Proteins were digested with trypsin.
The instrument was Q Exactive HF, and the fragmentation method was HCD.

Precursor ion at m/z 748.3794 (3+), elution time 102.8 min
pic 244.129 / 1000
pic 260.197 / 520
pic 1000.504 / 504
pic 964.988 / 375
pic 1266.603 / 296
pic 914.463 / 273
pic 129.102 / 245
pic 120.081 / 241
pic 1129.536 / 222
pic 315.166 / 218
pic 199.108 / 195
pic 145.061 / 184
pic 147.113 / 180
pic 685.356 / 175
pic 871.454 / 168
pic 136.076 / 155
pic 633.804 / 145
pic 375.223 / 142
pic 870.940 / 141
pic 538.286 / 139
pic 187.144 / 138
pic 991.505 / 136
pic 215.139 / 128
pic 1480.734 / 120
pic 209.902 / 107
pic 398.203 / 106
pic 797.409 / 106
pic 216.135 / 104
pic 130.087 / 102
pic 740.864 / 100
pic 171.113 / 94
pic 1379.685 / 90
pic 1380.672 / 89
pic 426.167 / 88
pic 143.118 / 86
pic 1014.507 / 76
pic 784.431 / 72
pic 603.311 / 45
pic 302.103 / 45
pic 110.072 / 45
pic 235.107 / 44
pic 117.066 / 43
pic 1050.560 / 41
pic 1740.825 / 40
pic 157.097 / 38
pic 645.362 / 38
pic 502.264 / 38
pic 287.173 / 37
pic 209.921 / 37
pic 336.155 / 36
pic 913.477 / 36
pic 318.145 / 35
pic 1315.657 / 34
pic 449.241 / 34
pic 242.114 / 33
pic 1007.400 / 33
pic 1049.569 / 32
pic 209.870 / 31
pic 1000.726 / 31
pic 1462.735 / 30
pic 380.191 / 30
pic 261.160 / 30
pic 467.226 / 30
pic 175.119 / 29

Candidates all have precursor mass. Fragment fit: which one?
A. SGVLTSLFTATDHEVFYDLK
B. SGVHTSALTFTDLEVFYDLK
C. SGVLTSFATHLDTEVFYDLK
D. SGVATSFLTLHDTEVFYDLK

SGVATSFLTLHDTEVFYDLK, candidate D. b and y ions matched to peaks: 12 for A, 10 for B, 15 for C and 22 for D.

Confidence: firm
Marked peaks:
m/z 110.072: imm. H
m/z 117.066: a2
m/z 120.081: imm. F
m/z 129.102: y1-H2O
m/z 130.087: y1-NH3
m/z 136.076: imm. Y
m/z 143.118: int. VA-CO
m/z 145.061: b2
m/z 147.113: y1
m/z 157.097: int. GV
m/z 171.113: int. VA
m/z 187.144: int. LT-CO
m/z 215.139: int. LT
m/z 216.135: a3
m/z 235.107: int. SF
m/z 244.129: b3
m/z 260.197: y2
m/z 261.160: int. FL
m/z 287.173: a4
m/z 315.166: b4
m/z 318.145: int. TSF-H2O
m/z 336.155: int. TSF
m/z 375.223: y3
m/z 398.203: b5-H2O
m/z 426.167: int. FYD
m/z 449.241: int. TSFL
m/z 467.226: int. TLHD
m/z 538.286: y4
m/z 633.804: y10^2
m/z 685.356: y5
m/z 740.864: y12^2
m/z 784.431: y6
m/z 797.409: y13^2
m/z 870.940: y14^2
m/z 913.477: y7
m/z 914.463: y15^2
m/z 964.988: y16^2
m/z 991.505: y17-H2O^2
m/z 1000.504: y17^2
m/z 1014.507: y8
m/z 1129.536: y9
m/z 1266.603: y10
m/z 1379.685: y11
m/z 1462.735: y12-H2O
m/z 1480.734: y12